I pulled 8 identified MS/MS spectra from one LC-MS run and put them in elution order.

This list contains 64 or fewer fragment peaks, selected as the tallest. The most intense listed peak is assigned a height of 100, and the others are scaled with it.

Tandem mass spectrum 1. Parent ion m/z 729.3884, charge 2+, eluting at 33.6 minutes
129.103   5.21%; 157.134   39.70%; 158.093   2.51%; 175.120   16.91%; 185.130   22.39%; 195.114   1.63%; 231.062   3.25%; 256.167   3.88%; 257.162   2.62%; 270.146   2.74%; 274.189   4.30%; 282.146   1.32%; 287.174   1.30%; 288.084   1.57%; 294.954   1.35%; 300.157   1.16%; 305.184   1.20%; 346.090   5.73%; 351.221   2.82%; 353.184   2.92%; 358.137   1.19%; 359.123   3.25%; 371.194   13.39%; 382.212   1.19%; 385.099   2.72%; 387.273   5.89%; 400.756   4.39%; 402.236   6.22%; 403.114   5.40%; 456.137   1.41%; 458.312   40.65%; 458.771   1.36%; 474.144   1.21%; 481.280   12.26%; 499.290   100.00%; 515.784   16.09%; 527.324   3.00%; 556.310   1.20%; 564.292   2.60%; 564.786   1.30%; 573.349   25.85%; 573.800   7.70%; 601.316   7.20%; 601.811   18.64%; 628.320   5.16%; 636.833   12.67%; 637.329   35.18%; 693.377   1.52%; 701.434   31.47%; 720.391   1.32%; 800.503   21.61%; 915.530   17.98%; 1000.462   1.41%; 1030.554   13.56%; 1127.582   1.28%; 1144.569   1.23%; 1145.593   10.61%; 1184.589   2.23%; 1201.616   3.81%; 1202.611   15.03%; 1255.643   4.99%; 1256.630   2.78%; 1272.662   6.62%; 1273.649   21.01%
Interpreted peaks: {"157.134": "a2", "158.093": "y1-NH3", "175.120": "y1", "185.130": "b2", "231.062": "int. N(+0.98)D", "256.167": "b3", "257.162": "y2-NH3", "274.189": "y2", "288.084": "int. GN(+0.98)D", "300.157": "int. DAI", "346.090": "int. N(+0.98)DD", "359.123": "int. AGN(+0.98)D", "387.273": "y3", "400.756": "y7²⁺", "403.114": "int. GN(+0.98)DD", "458.312": "y4", "515.784": "y9²⁺", "556.310": "y5-NH3", "564.292": "y10-H2O²⁺", "564.786": "y10-NH3²⁺", "601.811": "y11²⁺", "628.320": "y12-H2O²⁺", "637.329": "y12²⁺", "701.434": "y6", "720.391": "precursor-H2O²⁺", "800.503": "y7", "915.530": "y8", "1000.462": "b10", "1030.554": "y9", "1127.582": "y10-H2O", "1145.593": "y10", "1184.589": "b12", "1202.611": "y11", "1255.643": "y12-H2O", "1256.630": "y12-NH3", "1273.649": "y12"}
Peptide candidates:
  AIAGN(+0.98)DDVKDAIVR [very strong]
Mods: deamidation on N5 | Matched intensity: 63% | Backbone bonds with an ion: 11 of 13

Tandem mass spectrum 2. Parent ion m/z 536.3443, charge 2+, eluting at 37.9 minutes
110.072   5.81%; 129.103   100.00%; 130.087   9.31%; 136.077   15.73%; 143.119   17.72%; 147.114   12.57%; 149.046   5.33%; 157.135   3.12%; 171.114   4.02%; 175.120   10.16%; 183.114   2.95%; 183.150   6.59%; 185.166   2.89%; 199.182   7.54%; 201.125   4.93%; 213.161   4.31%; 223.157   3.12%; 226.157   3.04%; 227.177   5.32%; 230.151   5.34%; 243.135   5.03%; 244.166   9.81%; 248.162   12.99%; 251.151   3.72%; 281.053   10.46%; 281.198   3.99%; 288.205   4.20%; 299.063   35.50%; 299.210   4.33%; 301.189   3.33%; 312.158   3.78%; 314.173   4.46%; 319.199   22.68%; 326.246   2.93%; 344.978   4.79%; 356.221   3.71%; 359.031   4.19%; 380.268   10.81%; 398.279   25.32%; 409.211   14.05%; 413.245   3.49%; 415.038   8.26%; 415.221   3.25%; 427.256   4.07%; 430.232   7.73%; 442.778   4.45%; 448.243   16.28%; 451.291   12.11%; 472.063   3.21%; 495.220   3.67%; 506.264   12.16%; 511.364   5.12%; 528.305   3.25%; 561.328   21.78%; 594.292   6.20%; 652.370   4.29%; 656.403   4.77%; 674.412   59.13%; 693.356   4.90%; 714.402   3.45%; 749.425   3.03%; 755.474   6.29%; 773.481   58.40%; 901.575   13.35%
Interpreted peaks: {"129.103": "y1-H2O", "130.087": "y1-NH3", "143.119": "a2", "147.114": "y1", "171.114": "b2", "185.166": "int. VL-CO", "199.182": "int. LI-CO", "213.161": "int. VL", "227.177": "int. LI", "230.151": "y2-H2O", "243.135": "int. IE", "248.162": "y2", "281.198": "b3-H2O", "299.210": "b3", "301.189": "y3-H2O", "314.173": "int. IEA", "319.199": "y3", "326.246": "int. VLI", "356.221": "int. LIE", "380.268": "b4-H2O", "398.279": "b4", "415.221": "int. IEAT", "427.256": "int. LIEA", "430.232": "y4-H2O", "442.778": "y8-NH3²⁺", "448.243": "y4", "451.291": "y8²⁺", "511.364": "b5", "561.328": "y5", "656.403": "y6-H2O", "674.412": "y6", "755.474": "y7-H2O", "773.481": "y7", "901.575": "y8"}
Peptide candidates:
  GLKVLIEATK [very strong]
Mods: none | Matched intensity: 70% | Backbone bonds with an ion: 8 of 9

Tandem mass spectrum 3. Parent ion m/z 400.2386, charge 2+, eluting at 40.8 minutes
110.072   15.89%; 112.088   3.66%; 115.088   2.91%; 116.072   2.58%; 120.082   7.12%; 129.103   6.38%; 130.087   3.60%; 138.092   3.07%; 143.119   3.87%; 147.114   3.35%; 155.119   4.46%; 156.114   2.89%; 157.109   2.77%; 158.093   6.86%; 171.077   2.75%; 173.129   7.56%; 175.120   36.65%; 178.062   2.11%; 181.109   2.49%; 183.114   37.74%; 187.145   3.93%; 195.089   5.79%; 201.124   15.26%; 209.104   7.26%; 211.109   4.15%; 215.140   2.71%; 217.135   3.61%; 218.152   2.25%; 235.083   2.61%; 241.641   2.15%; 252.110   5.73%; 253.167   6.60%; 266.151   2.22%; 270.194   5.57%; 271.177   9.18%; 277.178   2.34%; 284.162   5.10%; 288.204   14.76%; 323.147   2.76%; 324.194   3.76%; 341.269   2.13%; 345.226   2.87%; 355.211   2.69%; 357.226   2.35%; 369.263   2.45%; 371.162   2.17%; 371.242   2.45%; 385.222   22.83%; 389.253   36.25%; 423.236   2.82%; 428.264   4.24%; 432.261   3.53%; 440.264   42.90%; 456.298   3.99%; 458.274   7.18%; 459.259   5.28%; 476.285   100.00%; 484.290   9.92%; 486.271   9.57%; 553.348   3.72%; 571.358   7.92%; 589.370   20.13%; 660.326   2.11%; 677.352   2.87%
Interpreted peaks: {"112.088": "imm(R-NH3)", "157.109": "y1-H2O", "158.093": "y1-NH3", "173.129": "int. LS-CO", "175.120": "y1", "183.114": "a2", "187.145": "int. TL-CO", "201.124": "int. LS", "211.109": "b2", "215.140": "int. TL", "270.194": "y2-H2O", "271.177": "y2-NH3", "288.204": "y2", "324.194": "b3", "371.242": "y3-H2O", "389.253": "y3", "458.274": "y4-H2O", "459.259": "y4-NH3", "476.285": "y4", "571.358": "y5-H2O", "589.370": "y5"}
Peptide candidates:
  (-17.03)-QVLSTLR [very strong]
Mods: cyclisation to pyroglutamate on the N-terminus | Matched intensity: 59% | Backbone bonds with an ion: 5 of 6

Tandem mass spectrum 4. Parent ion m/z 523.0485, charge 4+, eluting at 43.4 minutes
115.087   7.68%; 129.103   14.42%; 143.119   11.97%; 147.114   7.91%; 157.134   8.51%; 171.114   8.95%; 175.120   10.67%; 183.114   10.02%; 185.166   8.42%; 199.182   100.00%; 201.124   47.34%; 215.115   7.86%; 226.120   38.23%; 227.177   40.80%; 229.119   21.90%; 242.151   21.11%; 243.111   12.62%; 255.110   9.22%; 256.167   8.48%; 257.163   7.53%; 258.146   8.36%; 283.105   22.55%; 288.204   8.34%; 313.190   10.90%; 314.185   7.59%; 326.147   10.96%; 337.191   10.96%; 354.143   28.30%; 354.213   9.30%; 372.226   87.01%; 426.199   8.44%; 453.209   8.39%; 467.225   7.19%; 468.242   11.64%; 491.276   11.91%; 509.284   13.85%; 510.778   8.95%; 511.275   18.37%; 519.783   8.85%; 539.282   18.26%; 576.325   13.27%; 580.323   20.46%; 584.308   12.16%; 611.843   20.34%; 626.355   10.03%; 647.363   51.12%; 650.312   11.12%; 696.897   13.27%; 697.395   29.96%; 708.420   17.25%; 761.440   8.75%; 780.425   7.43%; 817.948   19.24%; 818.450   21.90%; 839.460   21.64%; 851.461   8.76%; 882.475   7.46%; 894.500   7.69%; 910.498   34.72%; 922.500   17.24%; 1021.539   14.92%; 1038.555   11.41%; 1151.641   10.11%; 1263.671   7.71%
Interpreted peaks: {"129.103": "y1-H2O", "143.119": "int. AV-CO", "147.114": "y1", "171.114": "int. AV", "199.182": "a2", "201.124": "int. VE-CO", "226.120": "int. PQ", "227.177": "b2", "229.119": "int. VE", "242.151": "int. LQ", "243.111": "int. GGGA", "256.167": "int. AAL", "257.163": "y2-H2O", "258.146": "y2-NH3", "313.190": "int. ALQ", "354.213": "y3-H2O", "372.226": "y3", "468.242": "int. MKAH", "491.276": "y4-H2O", "509.284": "y4", "519.783": "y9²⁺", "576.325": "y10²⁺", "580.323": "y5", "611.843": "y11²⁺", "626.355": "b7", "647.363": "y12²⁺", "696.897": "y13²⁺", "697.395": "b8", "708.420": "y6", "817.948": "y17²⁺", "818.450": "y17²⁺+i", "839.460": "y7", "882.475": "y18²⁺", "910.498": "y8", "1021.539": "y9-NH3", "1038.555": "y9", "1151.641": "y10"}
Peptide candidates:
  IIVEGGGAVAALQAMKAHPQK [very strong]
Mods: none | Matched intensity: 73% | Backbone bonds with an ion: 16 of 20

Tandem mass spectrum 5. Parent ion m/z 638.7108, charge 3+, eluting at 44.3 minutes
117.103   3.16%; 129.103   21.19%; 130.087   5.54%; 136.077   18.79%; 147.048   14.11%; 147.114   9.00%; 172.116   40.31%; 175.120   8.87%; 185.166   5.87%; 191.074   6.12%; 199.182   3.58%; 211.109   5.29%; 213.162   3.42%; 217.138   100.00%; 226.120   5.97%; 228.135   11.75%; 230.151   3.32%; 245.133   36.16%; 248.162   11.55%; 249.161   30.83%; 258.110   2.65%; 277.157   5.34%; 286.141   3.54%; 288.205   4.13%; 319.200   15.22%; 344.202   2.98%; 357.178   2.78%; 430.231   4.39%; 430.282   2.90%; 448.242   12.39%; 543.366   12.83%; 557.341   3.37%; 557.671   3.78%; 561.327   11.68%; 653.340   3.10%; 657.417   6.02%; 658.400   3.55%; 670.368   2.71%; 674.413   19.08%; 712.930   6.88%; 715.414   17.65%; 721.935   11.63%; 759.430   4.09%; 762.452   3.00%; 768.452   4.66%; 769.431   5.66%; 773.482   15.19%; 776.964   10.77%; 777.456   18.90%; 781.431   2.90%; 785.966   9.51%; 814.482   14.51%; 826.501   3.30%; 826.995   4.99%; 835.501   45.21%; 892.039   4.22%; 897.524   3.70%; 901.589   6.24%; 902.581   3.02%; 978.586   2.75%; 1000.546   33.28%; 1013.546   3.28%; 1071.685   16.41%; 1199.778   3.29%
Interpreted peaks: {"129.103": "y1-H2O", "130.087": "y1-NH3", "147.114": "y1", "185.166": "int. IV-CO", "213.162": "int. IV", "217.138": "a2", "228.135": "int. VQ", "230.151": "y2-H2O", "245.133": "b2", "248.162": "y2", "258.110": "int. QE", "319.200": "y3", "344.202": "b3", "357.178": "int. VQE", "430.231": "y4-H2O", "448.242": "y4", "561.327": "y5", "657.417": "y12²⁺", "674.413": "y6", "712.930": "y13-H2O²⁺", "721.935": "y13²⁺", "773.482": "y7", "776.964": "y14-H2O²⁺", "777.456": "y14-NH3²⁺", "785.966": "y14²⁺", "826.501": "y15-H2O²⁺", "826.995": "y15-NH3²⁺", "835.501": "y15²⁺", "892.039": "y16²⁺", "1013.546": "b9", "1071.685": "y10", "1199.778": "y11"}
Peptide candidates:
  MIVQENKGLKVLIEATK [very strong]
Mods: none | Matched intensity: 61% | Backbone bonds with an ion: 15 of 16

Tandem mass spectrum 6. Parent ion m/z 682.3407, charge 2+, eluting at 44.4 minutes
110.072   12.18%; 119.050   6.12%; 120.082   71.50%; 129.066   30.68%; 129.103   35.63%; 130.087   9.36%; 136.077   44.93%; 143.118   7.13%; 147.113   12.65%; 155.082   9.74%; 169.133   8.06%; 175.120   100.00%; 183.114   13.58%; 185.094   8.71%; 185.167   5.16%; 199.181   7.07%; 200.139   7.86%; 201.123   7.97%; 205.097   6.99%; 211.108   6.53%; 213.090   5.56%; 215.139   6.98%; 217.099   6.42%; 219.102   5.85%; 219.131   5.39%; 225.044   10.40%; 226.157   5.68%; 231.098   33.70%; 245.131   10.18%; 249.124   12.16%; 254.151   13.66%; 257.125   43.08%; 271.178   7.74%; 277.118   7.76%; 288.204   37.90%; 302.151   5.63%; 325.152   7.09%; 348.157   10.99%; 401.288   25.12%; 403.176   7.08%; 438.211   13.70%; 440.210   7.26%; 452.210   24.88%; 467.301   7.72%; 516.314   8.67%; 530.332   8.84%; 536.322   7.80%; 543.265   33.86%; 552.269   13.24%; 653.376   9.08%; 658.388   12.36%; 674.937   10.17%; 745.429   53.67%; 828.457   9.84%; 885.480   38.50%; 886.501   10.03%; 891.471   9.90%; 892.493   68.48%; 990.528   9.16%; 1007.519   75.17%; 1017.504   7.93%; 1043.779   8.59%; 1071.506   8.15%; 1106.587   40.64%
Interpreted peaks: {"120.082": "imm(F)", "129.066": "b2", "175.120": "y1", "257.125": "b3", "271.178": "y2-NH3", "288.204": "y2", "401.288": "y3", "530.332": "y4", "658.388": "y5", "745.429": "y6", "892.493": "y7", "1007.519": "y8", "1106.587": "y9"}
Peptide candidates:
  GAQVDFSQELIR via the M+1 peak [strong]
Mods: none | Matched intensity: 49% | Backbone bonds with an ion: 10 of 11

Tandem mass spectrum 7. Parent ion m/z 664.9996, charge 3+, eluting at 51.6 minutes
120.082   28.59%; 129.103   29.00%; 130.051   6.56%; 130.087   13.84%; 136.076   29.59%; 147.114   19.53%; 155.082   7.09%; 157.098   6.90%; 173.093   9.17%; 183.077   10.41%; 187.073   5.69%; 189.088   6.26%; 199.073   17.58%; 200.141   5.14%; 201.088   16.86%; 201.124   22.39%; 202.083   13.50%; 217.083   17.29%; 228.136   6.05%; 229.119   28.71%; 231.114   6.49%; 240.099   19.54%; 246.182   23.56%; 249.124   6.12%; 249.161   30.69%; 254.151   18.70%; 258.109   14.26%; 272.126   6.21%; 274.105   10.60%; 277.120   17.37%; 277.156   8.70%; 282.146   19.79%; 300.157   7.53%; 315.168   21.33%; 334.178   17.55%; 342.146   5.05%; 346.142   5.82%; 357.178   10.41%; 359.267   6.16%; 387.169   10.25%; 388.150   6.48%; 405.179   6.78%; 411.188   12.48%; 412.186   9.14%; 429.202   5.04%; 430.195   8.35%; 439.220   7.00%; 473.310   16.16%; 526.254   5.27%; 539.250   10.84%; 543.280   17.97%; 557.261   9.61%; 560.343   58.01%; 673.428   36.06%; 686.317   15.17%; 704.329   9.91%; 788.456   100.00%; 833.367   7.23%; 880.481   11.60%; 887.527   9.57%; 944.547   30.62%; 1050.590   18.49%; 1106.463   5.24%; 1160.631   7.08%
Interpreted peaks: {"120.082": "imm(F)", "129.103": "y1-H2O", "130.087": "y1-NH3", "147.114": "y1", "157.098": "int. GV", "173.093": "a2", "183.077": "b2-H2O", "187.073": "int. Q(+0.98)G", "189.088": "int. ES-CO", "199.073": "int. ES-H2O", "200.141": "int. NI-CO", "201.088": "b2", "201.124": "int. LS", "202.083": "int. SN", "217.083": "int. ES", "228.136": "int. NI", "229.119": "int. VE", "240.099": "int. EQ-H2O", "246.182": "y2", "249.124": "int. FE-CO", "258.109": "int. EQ", "272.126": "int. GVD", "274.105": "int. SQ(+0.98)G", "277.120": "int. FE", "282.146": "b3-H2O", "300.157": "b3", "315.168": "int. LSN", "357.178": "int. VEQ", "359.267": "y3", "387.169": "int. EQF-H2O", "405.179": "int. EQF", "411.188": "b4-H2O", "429.202": "b4", "430.195": "int. DLSN", "473.310": "y4", "539.250": "b5-H2O", "557.261": "b5", "560.343": "y5", "673.428": "y6", "686.317": "b6-H2O", "704.329": "b6", "788.456": "y7", "833.367": "b7", "887.527": "y8", "944.547": "y9", "1106.463": "b10", "1160.631": "y11"}
Peptide candidates:
  EAVEQFESQ(+0.98)GVDLSNIVK [very strong]
Mods: deamidation on Q9 | Matched intensity: 79% | Backbone bonds with an ion: 15 of 17

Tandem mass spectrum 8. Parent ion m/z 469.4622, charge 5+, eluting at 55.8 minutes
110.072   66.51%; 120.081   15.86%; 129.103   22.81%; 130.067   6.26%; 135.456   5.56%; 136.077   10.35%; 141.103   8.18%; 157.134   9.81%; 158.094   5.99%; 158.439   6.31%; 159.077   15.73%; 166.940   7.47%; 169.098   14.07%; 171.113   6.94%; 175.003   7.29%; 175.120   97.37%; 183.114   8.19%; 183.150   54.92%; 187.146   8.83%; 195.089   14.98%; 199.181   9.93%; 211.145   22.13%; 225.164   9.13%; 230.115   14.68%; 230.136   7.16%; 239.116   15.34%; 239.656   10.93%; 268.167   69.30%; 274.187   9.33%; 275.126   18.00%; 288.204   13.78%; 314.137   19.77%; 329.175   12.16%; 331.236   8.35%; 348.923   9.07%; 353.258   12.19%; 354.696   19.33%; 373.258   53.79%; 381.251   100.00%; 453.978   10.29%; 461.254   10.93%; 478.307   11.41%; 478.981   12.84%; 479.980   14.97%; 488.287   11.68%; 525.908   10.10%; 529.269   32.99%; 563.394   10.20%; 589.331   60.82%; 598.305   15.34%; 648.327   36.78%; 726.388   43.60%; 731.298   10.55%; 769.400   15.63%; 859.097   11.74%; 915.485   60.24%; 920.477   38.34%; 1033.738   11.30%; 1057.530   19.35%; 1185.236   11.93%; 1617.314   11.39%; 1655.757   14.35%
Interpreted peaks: {"110.072": "imm(H)", "158.094": "y1-NH3", "175.120": "y1", "230.115": "int. TGA", "274.187": "y2", "354.696": "y6-H2O²⁺", "373.258": "y3", "488.287": "y4", "529.269": "y9²⁺", "589.331": "y5", "648.327": "y11²⁺", "726.388": "y6", "920.477": "y8", "1057.530": "y9"}
Peptide candidates:
  (+42.01)-AGVLPLLTGAITHHGHHTDVVR [strong]
Mods: acetylation on the N-terminus | Matched intensity: 39% | Backbone bonds with an ion: 9 of 21

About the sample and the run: Origin (species): Homo sapiens. The peptides result from digestion with trypsin. Frag. method: HCD.